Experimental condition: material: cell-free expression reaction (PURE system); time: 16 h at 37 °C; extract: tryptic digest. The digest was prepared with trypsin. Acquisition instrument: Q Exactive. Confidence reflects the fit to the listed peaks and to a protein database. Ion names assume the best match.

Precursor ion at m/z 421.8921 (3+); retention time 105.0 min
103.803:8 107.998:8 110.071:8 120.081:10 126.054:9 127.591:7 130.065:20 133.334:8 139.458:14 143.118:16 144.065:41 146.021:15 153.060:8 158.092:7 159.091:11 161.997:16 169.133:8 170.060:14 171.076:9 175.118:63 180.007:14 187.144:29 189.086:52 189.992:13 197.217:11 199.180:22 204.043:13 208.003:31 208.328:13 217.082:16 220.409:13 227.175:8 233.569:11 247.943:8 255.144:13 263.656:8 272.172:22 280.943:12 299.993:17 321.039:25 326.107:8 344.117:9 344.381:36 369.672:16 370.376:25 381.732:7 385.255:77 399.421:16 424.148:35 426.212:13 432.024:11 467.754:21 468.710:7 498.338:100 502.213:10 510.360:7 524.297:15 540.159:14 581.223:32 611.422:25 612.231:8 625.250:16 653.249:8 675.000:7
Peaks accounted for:
  175.12 y1+ +R
  272.17 y2+ +P
  385.26 y3+ +L
  498.34 y4+ +I
  611.42 y5+ +I
  467.75 y8++ +GD(+37.95)I
  524.30 y9++ +I
  217.08 b2+ +DT
  540.16 b5+ +IGD(+37.95)
  653.25 b6+ +I
  158.09 y1-NH3+
  255.14 y2-NH3+
  189.09 a2+
  625.25 a6+
Sequence: DTIGDIIILPR plus a calcium ion in place of two protons (+37.947 Da), site not determined
Assignment confidence: 0.90
Source protein: Glycerol-3-phosphate acyltransferase (plsB, P58130); Precursor neutral mass: 1262.654 Da